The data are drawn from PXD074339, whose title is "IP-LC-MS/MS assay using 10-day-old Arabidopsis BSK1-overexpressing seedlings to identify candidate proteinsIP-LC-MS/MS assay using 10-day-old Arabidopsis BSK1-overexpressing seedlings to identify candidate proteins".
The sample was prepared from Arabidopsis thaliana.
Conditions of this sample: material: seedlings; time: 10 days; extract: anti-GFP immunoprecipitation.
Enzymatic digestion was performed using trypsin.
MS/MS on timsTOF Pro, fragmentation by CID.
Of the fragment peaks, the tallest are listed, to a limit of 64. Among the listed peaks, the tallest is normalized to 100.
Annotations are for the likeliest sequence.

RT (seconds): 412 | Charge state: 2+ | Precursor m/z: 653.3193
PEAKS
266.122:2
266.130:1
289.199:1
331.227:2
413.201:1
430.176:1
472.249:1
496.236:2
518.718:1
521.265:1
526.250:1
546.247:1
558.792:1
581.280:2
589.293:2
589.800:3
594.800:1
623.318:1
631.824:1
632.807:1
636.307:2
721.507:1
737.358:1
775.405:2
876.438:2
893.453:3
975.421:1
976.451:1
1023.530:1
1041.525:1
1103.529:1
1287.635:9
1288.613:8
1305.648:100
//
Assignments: y(8) 893.453 | y(10)++ isotope 589.800 | y(10)++ 589.293 | y(8)-NH3 876.438 | b(2) 266.122 | y(2) 331.227 | b(4)-H2O 496.236 | b(3) 413.201 | b(9) 975.421
Peptide: [Carbamidomethyl]-AHFTASSSERR, probability 35%